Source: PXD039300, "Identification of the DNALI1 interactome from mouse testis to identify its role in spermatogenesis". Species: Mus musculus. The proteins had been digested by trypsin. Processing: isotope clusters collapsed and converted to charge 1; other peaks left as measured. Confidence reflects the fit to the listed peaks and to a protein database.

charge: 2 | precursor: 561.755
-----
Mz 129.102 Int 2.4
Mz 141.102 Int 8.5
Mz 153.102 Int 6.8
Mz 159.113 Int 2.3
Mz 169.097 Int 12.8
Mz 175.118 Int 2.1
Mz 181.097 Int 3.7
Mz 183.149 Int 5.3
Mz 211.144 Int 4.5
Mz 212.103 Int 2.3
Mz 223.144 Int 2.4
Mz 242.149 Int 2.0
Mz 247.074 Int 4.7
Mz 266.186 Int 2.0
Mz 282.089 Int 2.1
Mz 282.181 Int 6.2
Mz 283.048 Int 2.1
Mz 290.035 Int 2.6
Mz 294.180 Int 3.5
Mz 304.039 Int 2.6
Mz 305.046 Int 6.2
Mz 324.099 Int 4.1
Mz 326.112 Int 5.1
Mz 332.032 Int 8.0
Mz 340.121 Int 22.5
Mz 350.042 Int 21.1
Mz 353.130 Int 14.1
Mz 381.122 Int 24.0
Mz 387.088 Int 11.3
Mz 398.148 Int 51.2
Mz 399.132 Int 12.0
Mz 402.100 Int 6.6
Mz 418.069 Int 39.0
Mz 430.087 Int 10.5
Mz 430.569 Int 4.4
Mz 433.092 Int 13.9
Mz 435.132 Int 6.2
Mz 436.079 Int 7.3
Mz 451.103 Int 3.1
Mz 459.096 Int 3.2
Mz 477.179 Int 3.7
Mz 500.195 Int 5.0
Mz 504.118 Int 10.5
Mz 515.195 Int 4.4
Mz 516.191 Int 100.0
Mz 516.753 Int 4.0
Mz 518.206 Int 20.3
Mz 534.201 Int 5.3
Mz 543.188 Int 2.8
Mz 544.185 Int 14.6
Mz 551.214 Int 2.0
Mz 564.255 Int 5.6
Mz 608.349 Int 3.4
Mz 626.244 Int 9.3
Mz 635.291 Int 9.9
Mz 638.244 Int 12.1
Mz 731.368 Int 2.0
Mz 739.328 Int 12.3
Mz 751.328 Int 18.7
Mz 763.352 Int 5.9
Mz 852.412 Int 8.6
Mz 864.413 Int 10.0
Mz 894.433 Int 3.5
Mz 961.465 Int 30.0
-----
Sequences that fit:
1. MDIQAGSAC[Propionamide]R (very weak)
Measured neutral mass: 1121.495 Da
Explained peaks: [(175.118, "y1"), (564.255, "y5"), (635.291, "y6"), (763.352, "y7"), (247.074, "b2")]